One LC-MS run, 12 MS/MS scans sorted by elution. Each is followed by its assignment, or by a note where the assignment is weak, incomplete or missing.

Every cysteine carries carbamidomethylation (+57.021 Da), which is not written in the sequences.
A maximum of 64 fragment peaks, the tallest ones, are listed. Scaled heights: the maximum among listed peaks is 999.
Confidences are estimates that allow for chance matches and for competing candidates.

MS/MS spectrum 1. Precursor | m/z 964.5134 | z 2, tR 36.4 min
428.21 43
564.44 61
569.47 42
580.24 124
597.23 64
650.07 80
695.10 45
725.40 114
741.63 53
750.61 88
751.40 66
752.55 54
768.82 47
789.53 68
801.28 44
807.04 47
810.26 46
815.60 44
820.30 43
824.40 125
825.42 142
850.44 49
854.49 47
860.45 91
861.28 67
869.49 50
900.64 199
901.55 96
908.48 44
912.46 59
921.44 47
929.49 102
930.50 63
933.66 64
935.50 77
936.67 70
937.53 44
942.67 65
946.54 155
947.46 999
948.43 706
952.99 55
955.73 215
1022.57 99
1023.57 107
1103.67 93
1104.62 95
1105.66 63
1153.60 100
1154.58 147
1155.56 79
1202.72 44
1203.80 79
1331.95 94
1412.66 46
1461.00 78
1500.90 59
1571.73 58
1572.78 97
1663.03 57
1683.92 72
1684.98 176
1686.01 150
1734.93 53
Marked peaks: y4 at 428.21 | y11 at 1103.67 | y12 at 1202.72 | b6 at 597.23 | b7 at 725.40 | b8 at 824.40 | b15(2+) at 750.61 | b17 at 1683.92 | b6-17 at 580.24 | a6 at 569.47
Peptide call: HGATTEQVSTTTTLAALPK via the M+1 peak
P(correct): 0.50
Competing matches: HGATTEQ[Deamidated]VSTTTTLAALPK 0.25

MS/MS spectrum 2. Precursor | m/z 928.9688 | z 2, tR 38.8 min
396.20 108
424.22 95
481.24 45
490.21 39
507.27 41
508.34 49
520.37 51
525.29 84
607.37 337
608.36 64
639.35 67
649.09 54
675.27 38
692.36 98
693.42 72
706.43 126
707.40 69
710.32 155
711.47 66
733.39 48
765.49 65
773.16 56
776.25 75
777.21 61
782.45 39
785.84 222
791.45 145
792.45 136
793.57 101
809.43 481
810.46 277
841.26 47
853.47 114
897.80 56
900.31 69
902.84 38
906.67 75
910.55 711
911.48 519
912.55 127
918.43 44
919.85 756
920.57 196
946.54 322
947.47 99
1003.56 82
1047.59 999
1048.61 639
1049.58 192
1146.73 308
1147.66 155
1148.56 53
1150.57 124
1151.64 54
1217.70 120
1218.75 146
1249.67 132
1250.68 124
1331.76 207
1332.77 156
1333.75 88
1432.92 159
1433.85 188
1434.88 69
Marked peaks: y4 at 520.37 | y5 at 607.37 | y6 at 706.43 | y7 at 853.47 | y8 at 910.55 | y9 at 1047.59 | y10 at 1146.73 | y11 at 1217.70 | y12 at 1331.76 | y13 at 1432.92 | b4 at 424.22 | b5 at 525.29 | b6 at 639.35 | b7 at 710.32 | b8 at 809.43 | b9 at 946.54 | b10 at 1003.56 | b11 at 1150.57 | b12 at 1249.67 | b5-18 at 507.27 | b5-17 at 508.34 | b7-18 at 692.36 | b8-18 at 791.45 | a4 at 396.20 | a9 at 918.43 | p-18(2+) at 919.85 | y5+i at 608.36 | y6+i at 707.40 | b7+i at 711.47 | b8+i at 810.46 | y8+i at 911.48 | b9+i at 947.47 | y9+i at 1048.61 | y10+i at 1147.66 | b11+i at 1151.64 | b12+i at 1250.68 | y12+i at 1332.77
Peptide call: TGQHTNAVHGFVSMLTR via the M+1 peak
P(correct): 0.99

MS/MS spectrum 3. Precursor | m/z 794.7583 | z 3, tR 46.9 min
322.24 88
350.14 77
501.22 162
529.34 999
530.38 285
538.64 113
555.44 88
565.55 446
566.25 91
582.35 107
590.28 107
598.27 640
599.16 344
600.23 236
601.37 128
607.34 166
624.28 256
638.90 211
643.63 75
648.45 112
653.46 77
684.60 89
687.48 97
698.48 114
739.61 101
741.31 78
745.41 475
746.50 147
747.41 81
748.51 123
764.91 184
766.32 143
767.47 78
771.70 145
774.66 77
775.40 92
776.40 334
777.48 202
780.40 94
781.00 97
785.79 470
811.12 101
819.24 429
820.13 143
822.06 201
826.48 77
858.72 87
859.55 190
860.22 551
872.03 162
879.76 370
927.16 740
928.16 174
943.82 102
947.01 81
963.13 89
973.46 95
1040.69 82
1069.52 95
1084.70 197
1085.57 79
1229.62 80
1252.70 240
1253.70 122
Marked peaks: y5 at 529.34 | y7 at 745.41 | y9 at 973.46 | y10(2+) at 565.55 | y14(2+) at 774.66 | y16(2+) at 879.76 | y17(3+) at 638.90 | y18(3+) at 684.60 | b5 at 624.28 | b11 at 1252.70 | b14(2+) at 819.24 | b16(2+) at 927.16 | y15-18(2+) at 822.06 | y5+i at 530.38 | y7+i at 746.50 | b11+i at 1253.70
Peptide call: LGCHRPIFVGDRLDTDILGAR via the M+1 peak
P(correct): 0.90

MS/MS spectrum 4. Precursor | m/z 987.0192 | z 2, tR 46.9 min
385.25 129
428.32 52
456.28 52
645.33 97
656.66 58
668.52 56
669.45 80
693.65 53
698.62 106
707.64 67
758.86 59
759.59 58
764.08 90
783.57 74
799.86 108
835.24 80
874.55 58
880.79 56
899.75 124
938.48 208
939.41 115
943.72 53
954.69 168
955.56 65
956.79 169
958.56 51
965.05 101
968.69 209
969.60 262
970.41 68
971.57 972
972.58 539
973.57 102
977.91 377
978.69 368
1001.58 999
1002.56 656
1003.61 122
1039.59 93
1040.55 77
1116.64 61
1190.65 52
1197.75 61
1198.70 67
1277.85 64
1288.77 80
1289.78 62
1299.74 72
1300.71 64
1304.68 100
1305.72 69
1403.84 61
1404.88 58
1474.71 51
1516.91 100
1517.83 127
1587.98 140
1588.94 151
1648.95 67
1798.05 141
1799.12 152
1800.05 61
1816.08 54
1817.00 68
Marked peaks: y7 at 783.57 | y9 at 1001.58 | y10 at 1116.64 | y12 at 1304.68 | y13 at 1403.84 | y14 at 1516.91 | y15 at 1587.98 | y17 at 1816.08 | b3 at 385.25 | b4 at 456.28 | b6 at 668.52 | b9 at 971.57 | b13(2+) at 707.64 | b14(2+) at 764.08 | b17 at 1798.05 | b9-17 at 954.69 | a9 at 943.72 | b17(2+) or y17-18(2+) at 899.75 | p-18(2+) at 977.91 | b9-17+i at 955.56 | b9+i at 972.58 | y9+i at 1002.56 | y12+i at 1305.72 | y13+i at 1404.88 | y15+i at 1588.94 | b17+i at 1799.12 | y17+i at 1817.00
Peptide call: RVEALVSTDAFSHLAAER via the M+1 peak
P(correct): 0.99

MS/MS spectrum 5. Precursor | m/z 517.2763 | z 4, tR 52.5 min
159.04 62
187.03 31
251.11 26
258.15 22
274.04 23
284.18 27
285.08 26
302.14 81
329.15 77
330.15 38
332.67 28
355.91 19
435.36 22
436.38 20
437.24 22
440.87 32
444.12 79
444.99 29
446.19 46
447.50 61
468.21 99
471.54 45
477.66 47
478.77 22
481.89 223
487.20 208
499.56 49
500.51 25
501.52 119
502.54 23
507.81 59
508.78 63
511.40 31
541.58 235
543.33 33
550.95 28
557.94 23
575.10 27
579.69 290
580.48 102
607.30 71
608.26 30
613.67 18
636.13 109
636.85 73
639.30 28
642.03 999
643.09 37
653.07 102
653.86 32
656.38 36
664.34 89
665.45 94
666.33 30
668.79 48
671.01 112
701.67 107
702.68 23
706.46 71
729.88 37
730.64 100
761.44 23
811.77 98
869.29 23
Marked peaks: y8(2+) at 501.52 | y9(2+) at 550.95 | y11(2+) at 653.07 | y12(2+) at 701.67 | y12(3+) at 468.21 | y13(2+) at 729.88 | y13(3+) at 487.20 | y14(2+) at 811.77 | y14(3+) at 541.58 | y16(3+) at 642.03 | y17(3+) at 665.45 | b3 at 329.15 | b4 at 444.12 | b5 at 607.30 | b6 at 664.34 | b7 at 761.44 | y10(2+) or y15(3+) at 579.69 | Imm-W at 159.04 | b4+i at 444.99 | b5+i at 608.26
Peptide call: AAWDYGPFGVELKENIKK via the M+1 peak
P(correct): 0.98

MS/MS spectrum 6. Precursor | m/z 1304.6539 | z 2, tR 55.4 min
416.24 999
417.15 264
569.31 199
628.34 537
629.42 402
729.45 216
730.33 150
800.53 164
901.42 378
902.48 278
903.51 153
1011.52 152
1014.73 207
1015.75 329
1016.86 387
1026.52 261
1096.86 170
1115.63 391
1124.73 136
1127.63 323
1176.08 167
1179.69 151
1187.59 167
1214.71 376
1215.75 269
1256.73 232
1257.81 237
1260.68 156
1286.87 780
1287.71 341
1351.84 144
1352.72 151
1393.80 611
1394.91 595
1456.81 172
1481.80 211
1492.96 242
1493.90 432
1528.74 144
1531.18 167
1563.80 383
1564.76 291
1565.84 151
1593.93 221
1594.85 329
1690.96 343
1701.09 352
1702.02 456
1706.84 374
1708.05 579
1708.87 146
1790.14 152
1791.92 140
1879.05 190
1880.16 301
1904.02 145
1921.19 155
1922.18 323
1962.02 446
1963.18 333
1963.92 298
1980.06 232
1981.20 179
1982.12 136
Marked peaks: y4 at 416.24 | y6 at 628.34 | y7 at 729.45 | y8 at 800.53 | y9 at 901.42 | y10 at 1014.73 | y11 at 1127.63 | y12 at 1256.73 | y13 at 1393.80 | y14 at 1492.96 | y15 at 1563.80 | y16 at 1701.09 | y22(2+) at 1176.08 | b10 at 1115.63 | b11 at 1214.71 | b14 at 1593.93 | b15 at 1706.84 | b17 at 1879.05 | b18 at 1980.06 | b20(2+) at 1096.86 | y18-17 at 1904.02 | b9-18 at 1026.52 | b18-18 at 1962.02 | y4+i at 417.15 | y9+i at 902.48 | b11+i at 1215.75 | y13+i at 1394.91 | y15+i at 1564.76 | y16+i at 1702.02 | b18-18+i at 1963.18 | b18+i at 1981.20
Peptide call: WASTLQGYHAVHELLTATPDSPGR via the M+1 peak
P(correct): 0.98

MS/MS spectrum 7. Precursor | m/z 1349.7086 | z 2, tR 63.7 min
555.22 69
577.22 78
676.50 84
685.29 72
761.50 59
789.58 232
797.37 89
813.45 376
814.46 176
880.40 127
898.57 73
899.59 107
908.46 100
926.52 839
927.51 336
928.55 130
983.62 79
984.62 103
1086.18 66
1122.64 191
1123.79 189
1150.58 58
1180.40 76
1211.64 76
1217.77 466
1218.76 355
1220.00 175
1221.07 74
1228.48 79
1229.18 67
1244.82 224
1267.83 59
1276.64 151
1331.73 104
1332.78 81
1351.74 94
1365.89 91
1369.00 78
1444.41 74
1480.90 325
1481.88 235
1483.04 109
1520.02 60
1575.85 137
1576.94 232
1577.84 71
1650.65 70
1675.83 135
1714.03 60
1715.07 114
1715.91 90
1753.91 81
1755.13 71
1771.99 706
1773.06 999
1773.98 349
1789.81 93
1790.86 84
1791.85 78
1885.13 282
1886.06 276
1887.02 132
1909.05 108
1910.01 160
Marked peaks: y10 at 984.62 | y12 at 1218.76 | y14 at 1520.02 | y15 at 1576.94 | y16 at 1675.83 | y17 at 1773.06 | y18 at 1910.01 | y23(2+) at 1229.18 | b5 at 577.22 | b6 at 676.50 | b7 at 789.58 | b8 at 926.52 | b10 at 1122.64 | b12 at 1365.89 | b13 at 1480.90 | b15 at 1715.07 | b16 at 1771.99 | b17 at 1885.13 | y8-17 at 797.37 | b8-18 at 908.46 | b16-18 at 1753.91 | a7 at 761.50 | a8 at 898.57 | b13+i at 1481.88 | y15+i at 1577.84 | b15+i at 1715.91 | y17+i at 1773.98 | b17+i at 1886.06
Peptide call: LKGYDVLHPVGWDSFGLPAEN[Deamidated]AAIK
P(correct): 0.90

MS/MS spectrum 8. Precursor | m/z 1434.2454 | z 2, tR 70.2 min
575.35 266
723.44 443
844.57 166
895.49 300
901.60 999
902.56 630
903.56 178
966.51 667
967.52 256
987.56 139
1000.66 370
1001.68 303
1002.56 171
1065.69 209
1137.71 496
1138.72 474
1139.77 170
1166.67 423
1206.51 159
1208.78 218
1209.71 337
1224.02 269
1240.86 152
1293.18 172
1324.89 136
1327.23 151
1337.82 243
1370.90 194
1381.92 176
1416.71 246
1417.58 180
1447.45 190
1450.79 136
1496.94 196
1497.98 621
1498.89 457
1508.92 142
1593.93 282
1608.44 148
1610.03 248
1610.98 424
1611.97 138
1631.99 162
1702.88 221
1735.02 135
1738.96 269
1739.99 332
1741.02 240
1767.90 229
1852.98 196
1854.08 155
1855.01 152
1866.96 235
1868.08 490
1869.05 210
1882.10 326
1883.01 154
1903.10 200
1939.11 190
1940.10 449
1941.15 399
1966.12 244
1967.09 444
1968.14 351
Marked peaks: y5 at 575.35 | y8 at 844.57 | y9 at 901.60 | y10 at 1000.66 | y11 at 1137.71 | y12 at 1208.78 | y13 at 1337.82 | y14 at 1497.98 | y15 at 1610.98 | y16 at 1739.99 | y17 at 1852.98 | y18 at 1940.10 | y22(2+) at 1206.51 | b12 at 1370.90 | b16 at 1868.08 | b17 at 1967.09 | y15-17 at 1593.93 | y25-18(2+) at 1381.92 | b11-17 at 1240.86 | a9 at 987.56 | a17 at 1939.11 | y9+i at 902.56 | y14+i at 1498.89 | y15+i at 1611.97 | y16+i at 1741.02 | y17+i at 1854.08 | b16+i at 1869.05 | y18+i at 1941.15 | b17+i at 1968.14
Peptide call: SQLQQTLESLELCQ[Deamidated]AHVGGLVLTDAR
P(correct): 0.75
Competing matches: SQLQQTLESLELCQAHVGGLVLTDAR via the M+1 peak 0.15

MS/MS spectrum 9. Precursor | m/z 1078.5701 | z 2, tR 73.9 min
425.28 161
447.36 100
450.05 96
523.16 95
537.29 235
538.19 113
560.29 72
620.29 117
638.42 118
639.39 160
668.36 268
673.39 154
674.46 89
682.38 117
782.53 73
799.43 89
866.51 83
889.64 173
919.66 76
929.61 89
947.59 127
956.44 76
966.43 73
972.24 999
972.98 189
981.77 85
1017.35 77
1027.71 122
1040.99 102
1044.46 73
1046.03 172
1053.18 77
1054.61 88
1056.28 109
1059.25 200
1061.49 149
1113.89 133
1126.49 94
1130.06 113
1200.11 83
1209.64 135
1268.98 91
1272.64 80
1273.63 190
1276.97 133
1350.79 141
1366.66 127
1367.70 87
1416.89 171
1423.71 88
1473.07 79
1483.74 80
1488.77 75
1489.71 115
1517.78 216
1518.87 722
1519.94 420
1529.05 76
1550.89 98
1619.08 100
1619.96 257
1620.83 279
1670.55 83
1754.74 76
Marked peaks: y6 at 620.29 | y9 at 919.66 | y14 at 1517.78 | y16(2+) at 866.51 | b4 at 425.28 | b6 at 639.39 | b12 at 1350.79 | y7-18 at 673.39 | y10-18 at 1061.49 | y12-18 at 1273.63 | b14-18 at 1518.87 | y7-18+i at 674.46 | b14-18+i at 1519.94
Peptide call: N[Deamidated]VPLITPELVCLDADLGSTK
P(correct): 0.35
Competing matches: NVPLITPELVCLDADLGSTK via the M+1 peak 0.10

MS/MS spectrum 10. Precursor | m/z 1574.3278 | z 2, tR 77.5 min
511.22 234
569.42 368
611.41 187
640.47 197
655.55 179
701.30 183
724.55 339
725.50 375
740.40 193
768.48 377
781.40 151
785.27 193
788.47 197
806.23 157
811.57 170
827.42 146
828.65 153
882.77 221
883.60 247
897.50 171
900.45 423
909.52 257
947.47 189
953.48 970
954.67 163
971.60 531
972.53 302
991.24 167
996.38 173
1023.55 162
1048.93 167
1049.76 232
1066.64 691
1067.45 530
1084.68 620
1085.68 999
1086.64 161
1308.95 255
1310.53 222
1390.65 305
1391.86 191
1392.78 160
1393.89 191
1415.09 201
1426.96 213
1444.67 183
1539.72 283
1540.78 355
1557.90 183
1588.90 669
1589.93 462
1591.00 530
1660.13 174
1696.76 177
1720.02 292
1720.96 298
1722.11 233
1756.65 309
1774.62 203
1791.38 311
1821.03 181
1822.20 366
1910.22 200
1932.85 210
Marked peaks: y7 at 724.55 | y10 at 1023.55 | y16 at 1588.90 | y17 at 1720.02 | y18 at 1821.03 | b10 at 900.45 | b11 at 971.60 | b12 at 1084.68 | b16 at 1426.96 | b17 at 1557.90 | b8-18 at 740.40 | b9-18 at 811.57 | b11-18 at 953.48 | b12-18 at 1066.64 | b11-18+i at 954.67 | b11+i at 972.53 | b12-18+i at 1067.45 | y16+i at 1589.93 | y17+i at 1720.96
Peptide call: TAVAWGTAAAALPGSTMPTPAQADAIGVSLVHL via the M+2 peak
P(correct): 0.90

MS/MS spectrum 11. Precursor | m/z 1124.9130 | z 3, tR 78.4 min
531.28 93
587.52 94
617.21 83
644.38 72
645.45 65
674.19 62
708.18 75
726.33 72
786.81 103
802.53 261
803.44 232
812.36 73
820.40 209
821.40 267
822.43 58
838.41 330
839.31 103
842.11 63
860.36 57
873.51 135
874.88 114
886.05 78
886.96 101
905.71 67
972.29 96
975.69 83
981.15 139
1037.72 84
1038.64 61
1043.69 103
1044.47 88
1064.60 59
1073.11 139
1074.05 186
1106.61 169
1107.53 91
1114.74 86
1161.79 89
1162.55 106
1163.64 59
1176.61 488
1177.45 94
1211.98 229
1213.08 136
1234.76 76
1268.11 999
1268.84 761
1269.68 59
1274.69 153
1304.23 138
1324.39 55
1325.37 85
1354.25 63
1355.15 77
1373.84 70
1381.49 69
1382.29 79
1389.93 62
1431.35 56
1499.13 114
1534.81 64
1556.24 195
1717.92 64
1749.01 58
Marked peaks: y17 at 1749.01 | y17(2+) at 874.88 | y22(2+) at 1162.55 | y24(2+) at 1268.11 | y25(2+) at 1324.39 | y26(2+) at 1381.49 | y29(2+) at 1556.24 | y29(3+) at 1037.72 | b7 at 838.41 | b10 at 1161.79 | b6-17 at 708.18 | b7-18 at 820.40 | b7-17 at 821.40 | b7-17+i at 822.43 | b7+i at 839.31
Peptide call: TCDSFNIPILTFVDTPGFLPGVGQEHAGIIR via the M+1 peak
P(correct): 0.75
Competing matches: TCDSFNIPILTFVDTPGFLPGVGQ[Deamidated]EHAGIIR 0.10

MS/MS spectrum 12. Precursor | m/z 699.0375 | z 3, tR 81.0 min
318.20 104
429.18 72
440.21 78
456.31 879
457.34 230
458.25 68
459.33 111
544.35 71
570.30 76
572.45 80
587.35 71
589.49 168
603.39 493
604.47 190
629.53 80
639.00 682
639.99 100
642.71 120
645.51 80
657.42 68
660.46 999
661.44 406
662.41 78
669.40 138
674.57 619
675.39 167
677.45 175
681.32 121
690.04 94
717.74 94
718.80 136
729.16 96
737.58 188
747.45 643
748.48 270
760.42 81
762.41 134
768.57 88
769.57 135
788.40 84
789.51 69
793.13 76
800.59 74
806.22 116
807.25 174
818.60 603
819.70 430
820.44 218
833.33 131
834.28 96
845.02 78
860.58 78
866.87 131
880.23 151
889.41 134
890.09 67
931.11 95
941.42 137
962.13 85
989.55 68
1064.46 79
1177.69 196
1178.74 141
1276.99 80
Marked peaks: y4 at 456.31 | y5 at 603.39 | y6 at 660.46 | y7 at 747.45 | y8 at 818.60 | y9(2+) at 459.33 | y16(2+) at 889.41 | b3 at 318.20 | b5 at 544.35 | b9 at 1064.46 | b10 at 1177.69 | b10(2+) at 589.49 | b11(2+) at 639.00 | b12(2+) at 674.57 | y8-18 at 800.59 | y16-18(2+) at 880.23 | b7-18 at 788.40 | b14-18(2+) at 737.58 | y4+i at 457.34 | y5+i at 604.47 | y6+i at 661.44 | y7+i at 748.48 | b10+i at 1178.74
Peptide call: FGLPEYVEEIVASGFPAIR via the M+1 peak
P(correct): 0.99

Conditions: The biological material was derived from Cutibacterium granulosum DSM 20700. Protein digestion was performed with trypsin. For these measurements the instrument was Orbitrap Fusion Lumos and fragmentation was done by CID. Fragment masses are of low resolution, good to about 0.5 m/z.